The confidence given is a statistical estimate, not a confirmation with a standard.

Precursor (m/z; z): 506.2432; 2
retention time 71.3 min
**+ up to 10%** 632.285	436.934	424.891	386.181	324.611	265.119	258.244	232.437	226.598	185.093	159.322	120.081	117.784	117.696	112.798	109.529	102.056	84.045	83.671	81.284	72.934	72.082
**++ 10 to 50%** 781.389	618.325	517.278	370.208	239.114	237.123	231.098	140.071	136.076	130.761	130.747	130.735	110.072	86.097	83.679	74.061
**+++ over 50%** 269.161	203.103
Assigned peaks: a1+ (74.061) | immonium E-H2O (84.045) | immonium L/I (86.097) | immonium E (102.056) | immonium H (110.072) | immonium F (120.081) | immonium Y (136.076) | a2+ (203.103) | b2+ (231.098) | int(YT-CO) (237.123) | int(TH) (239.114) | int(YT) (265.119) | y2+ (269.161) | y3+ (370.208) | int(FTH) (386.181) | y4+ (517.278) | y5+ (618.325) | y6+ (781.389)
First choice: TEYTFTHL
Conf.: 0.99
Alternative assignments: none found
Bond coverage: 5 of 7
From protein: Fibronectin type III domain-containing protein 3B (FNDC3B, Q53EP0)
Residues: 630-637
Precursor neutral mass: 1010.472 Da

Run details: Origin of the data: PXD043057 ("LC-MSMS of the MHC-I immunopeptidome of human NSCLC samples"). Sample: Homo sapiens. Conditions of this sample: material: lung tumor tissue; clinical group: non-small cell lung carcinoma; extract: MHC class I immunoprecipitation (W6/32), eluted peptides. Keep in mind that nobody digested this sample with a protease before measuring it. The instrument in this experiment was orbitrap.